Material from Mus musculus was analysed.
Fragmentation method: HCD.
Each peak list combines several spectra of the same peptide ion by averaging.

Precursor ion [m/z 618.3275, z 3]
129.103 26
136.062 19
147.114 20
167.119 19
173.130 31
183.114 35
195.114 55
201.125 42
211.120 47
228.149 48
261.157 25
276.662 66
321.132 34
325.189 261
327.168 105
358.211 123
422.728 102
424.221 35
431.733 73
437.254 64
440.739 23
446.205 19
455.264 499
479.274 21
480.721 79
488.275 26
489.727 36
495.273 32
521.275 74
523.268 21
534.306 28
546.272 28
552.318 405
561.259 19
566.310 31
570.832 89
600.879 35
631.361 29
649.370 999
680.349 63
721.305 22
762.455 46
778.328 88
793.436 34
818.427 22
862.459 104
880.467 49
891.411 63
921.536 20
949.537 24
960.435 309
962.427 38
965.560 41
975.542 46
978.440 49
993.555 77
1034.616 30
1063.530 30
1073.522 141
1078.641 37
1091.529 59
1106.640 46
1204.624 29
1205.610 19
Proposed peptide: ARPTS[Phospho]AGGLSLLPPPPGGK (70%); alternatively ARPT[Phospho]SAGGLSLLPPPPGGK (30%)
Protein match: Adaptin ear-binding coat-associated protein 2 (Necap2, Q9D1J1)
Assigned peaks for the first candidate:
129.103 26 y1-H2O
136.062 19 none
147.114 20 y1
167.119 19 internal PP-CO
173.130 31 internal LS-CO
183.114 35 internal LS-H2O
195.114 55 internal PP
201.125 42 internal LS
211.120 47 b2-NH3
228.149 48 b2
261.157 25 y3
276.662 66 y6 2+
321.132 34 none
325.189 261 none
327.168 105 none
358.211 123 y4
422.728 102 none
424.221 35 none
431.733 73 none
437.254 64 none
440.739 23 b10-H3PO4 2+
446.205 19 b9 2+
455.264 499 y5
479.274 21 none
480.721 79 b10-H2O 2+
488.275 26 none
489.727 36 b10 2+
495.273 32 b5-H3PO4
521.275 74 none
523.268 21 none
534.306 28 none
546.272 28 b11 2+
552.318 405 y6
561.259 19 none
566.310 31 b6-H3PO4
570.832 89 none
600.879 35 none
631.361 29 none
649.370 999 y7
680.349 63 b8-H3PO4
721.305 22 b7
762.455 46 y8
778.328 88 b8
793.436 34 b9-H3PO4
818.427 22 none
862.459 104 none
880.467 49 b10-H3PO4
891.411 63 b9
921.536 20 none
949.537 24 none
960.435 309 b10-H2O
962.427 38 none
965.560 41 none
975.542 46 none
978.440 49 b10
993.555 77 b11-H3PO4
1034.616 30 none
1063.530 30 a11
1073.522 141 b11-H2O
1078.641 37 none
1091.529 59 b11
1106.640 46 b12-H3PO4
1204.624 29 b12
1205.610 19 b12 isotope